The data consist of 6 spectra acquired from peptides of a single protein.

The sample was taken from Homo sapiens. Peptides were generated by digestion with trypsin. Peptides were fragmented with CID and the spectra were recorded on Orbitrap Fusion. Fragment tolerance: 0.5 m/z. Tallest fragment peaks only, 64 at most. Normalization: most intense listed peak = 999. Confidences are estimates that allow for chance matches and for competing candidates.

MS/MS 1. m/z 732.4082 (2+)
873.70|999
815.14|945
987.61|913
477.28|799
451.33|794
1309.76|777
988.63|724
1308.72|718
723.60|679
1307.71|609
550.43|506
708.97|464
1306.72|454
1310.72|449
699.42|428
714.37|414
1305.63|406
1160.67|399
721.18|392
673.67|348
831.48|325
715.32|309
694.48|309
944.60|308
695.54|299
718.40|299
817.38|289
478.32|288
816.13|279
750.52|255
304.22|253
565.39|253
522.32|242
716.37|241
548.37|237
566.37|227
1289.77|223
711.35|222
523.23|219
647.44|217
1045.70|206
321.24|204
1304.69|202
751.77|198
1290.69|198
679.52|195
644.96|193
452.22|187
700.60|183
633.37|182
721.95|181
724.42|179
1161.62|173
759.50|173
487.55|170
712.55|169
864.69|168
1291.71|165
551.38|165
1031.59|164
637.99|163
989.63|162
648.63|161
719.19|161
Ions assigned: 304.22 y_2 | 477.28 b_2 | 478.32 b_2 iso1 | 633.37 y_5 | 647.44 b_4 | 718.40 b_5 | 723.60 prec-H2O 2+ | 817.38 y_7 | 831.48 b_6 | 944.60 b_7 | 987.61 y_9 | 988.63 y_9 iso1 | 1031.59 b_8 | 1160.67 b_9 | 1161.62 b_9 iso1 | 1289.77 b_10 | 1290.69 b_10 iso1
Candidate: [TMTpro]-GDGIALLSEER [confident]

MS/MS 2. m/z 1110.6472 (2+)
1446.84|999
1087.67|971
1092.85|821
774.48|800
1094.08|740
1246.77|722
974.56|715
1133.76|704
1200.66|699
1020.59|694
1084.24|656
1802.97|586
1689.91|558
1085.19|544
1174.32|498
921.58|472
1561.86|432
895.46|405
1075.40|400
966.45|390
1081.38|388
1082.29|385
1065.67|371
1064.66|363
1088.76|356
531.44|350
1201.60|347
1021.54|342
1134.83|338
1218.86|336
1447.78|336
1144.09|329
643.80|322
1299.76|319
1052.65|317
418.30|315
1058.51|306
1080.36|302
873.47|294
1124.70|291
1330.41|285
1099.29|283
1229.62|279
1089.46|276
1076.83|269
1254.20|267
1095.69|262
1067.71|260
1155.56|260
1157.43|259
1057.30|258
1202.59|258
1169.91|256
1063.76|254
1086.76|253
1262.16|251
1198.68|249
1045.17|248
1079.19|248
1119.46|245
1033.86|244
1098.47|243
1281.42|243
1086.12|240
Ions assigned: 418.30 b_1 | 531.44 b_2 | 774.48 b_4 | 873.47 y_8 | 921.58 b_5 | 974.56 y_9 | 1020.59 b_6 | 1021.54 b_6 iso1 | 1087.67 y_10 | 1088.76 y_10 iso1 | 1133.76 b_7 | 1134.83 b_7 iso1 | 1200.66 y_11 | 1201.60 y_11 iso1 | 1246.77 b_8 | 1299.76 y_12 | 1446.84 y_13 | 1447.78 y_13 iso1 | 1561.86 y_14 | 1689.91 y_15 | 1802.97 y_16
Candidate: [TMTpro]-LIQDFVLLTTAVEVAQR [confident]

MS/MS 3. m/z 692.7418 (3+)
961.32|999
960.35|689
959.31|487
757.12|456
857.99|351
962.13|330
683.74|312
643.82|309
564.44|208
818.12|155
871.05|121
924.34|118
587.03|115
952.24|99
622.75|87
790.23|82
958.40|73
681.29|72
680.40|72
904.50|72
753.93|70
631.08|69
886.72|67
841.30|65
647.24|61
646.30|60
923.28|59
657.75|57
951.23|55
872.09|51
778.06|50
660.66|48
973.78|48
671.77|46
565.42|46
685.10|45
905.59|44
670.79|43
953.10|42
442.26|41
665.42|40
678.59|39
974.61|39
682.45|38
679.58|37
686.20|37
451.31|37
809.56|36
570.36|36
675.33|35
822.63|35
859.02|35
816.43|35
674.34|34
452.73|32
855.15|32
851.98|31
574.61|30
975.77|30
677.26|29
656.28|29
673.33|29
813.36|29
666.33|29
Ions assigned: 442.26 b_1 | 451.31 y_1 | 564.44 y_2 | 565.42 y_2 iso1 | 570.36 b_2 | 587.03 b_7 2+ | 757.12 b_10 2+ | 816.43 b_4 | 818.12 y_11 2+ | 904.50 y_5 | 905.59 y_5 iso1
Candidate: [TMTpro]-HQFVLSRPQDLK[TMTpro] [confident]

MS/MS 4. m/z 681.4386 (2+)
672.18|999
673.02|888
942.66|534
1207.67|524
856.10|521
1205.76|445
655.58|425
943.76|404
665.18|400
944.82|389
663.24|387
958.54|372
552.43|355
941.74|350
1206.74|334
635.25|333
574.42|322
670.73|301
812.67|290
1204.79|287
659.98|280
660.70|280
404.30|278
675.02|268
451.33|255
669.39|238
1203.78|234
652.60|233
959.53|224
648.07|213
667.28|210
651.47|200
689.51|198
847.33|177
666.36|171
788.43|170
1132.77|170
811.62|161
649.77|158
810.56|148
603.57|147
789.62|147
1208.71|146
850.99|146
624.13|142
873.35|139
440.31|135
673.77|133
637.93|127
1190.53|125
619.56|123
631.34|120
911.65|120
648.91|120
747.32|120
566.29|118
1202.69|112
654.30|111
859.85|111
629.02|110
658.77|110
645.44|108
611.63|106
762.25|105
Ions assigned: 404.30 b_1 | 451.33 y_1 | 552.43 y_2 | 574.42 b_3 | 645.44 a_4 | 672.18 prec-H2O 2+ | 689.51 y_3 | 788.43 y_4 | 810.56 b_5 | 911.65 b_6 | 958.54 y_6 | 959.53 y_6 iso1
Candidate: [TMTpro]-VGLVHTK[TMTpro] [probable]

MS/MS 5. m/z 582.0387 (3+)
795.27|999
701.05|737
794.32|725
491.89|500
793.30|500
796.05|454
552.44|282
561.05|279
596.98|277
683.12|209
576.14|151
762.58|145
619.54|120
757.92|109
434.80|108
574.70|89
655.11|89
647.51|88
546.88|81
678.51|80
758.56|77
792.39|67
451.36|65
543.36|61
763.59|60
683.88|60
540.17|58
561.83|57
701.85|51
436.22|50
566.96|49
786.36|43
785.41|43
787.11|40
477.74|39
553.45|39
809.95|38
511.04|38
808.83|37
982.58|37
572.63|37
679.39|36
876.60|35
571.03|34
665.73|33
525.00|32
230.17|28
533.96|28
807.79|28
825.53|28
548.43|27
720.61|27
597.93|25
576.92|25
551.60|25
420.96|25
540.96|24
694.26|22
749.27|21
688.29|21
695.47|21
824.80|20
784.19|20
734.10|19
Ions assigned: 434.80 b_2 2+ | 436.22 b_1 | 451.36 y_1 | 491.89 b_3 2+ | 552.44 y_2 | 553.45 y_2 iso1 | 576.14 prec-H2O 3+ | 596.98 b_5 2+ | 647.51 b_6 2+ or y_3-H2O | 655.11 y_6 2+ | 762.58 y_4 | 763.59 y_4 iso1 | 876.60 y_5 | 982.58 b_3
Candidate: [TMTpro]-MK[TMTpro]NPITK[TMTpro] [confident]

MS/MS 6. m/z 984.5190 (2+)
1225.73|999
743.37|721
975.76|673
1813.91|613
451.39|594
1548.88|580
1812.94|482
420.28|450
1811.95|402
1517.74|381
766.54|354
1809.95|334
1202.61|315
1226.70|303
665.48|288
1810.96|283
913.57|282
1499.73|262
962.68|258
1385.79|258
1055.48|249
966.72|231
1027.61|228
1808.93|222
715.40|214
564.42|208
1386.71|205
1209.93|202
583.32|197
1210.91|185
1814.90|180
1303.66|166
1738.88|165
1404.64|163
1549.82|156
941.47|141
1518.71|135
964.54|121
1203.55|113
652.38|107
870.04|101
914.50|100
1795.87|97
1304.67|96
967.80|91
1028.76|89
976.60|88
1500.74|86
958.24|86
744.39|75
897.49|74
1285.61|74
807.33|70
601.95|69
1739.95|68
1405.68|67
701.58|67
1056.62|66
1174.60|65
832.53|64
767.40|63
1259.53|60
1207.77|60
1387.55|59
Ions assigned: 420.28 b_1 | 451.39 y_1 | 564.42 y_2 | 583.32 b_2 | 665.48 y_3 | 715.40 a_3 | 743.37 b_3 | 744.39 b_3 iso1 | 766.54 y_4 | 767.40 y_4 iso1 | 913.57 y_5 | 914.50 y_5 iso1 | 941.47 b_5 | 975.76 prec-H2O 2+ | 1027.61 y_6 | 1028.76 y_6 iso1 | 1055.48 b_6 | 1056.62 b_6 iso1 | 1174.60 a_7 | 1202.61 b_7 | 1203.55 b_7 iso1 | 1207.77 y_8-H2O | 1225.73 y_8 | 1226.70 y_8 iso1 | 1285.61 b_8-H2O | 1303.66 b_8 | 1304.67 b_8 iso1 | 1385.79 y_9 | 1404.64 b_9 | 1405.68 b_9 iso1 | 1499.73 b_10-H2O | 1517.74 b_10 | 1518.71 b_10 iso1 | 1548.88 y_10 | 1549.82 y_10 iso1
Candidate: [TMTpro]-DYC[Carbamidomethyl]PTNFTTLK[TMTpro] [confident]

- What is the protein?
  SH3 domain-binding protein 4 (SH3BP4, Q9P0V3).

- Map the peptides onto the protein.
  DYCPTNFTTLK (65-75), HQFVLSRPQDLK (527-538), GDGIALLSEER (680-690), VGLVHTK (711-717), LIQDFVLLTTAVEVAQR (840-856), MKNPITK (924-930).

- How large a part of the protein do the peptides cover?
  In residues: 65 of 963, or 7%.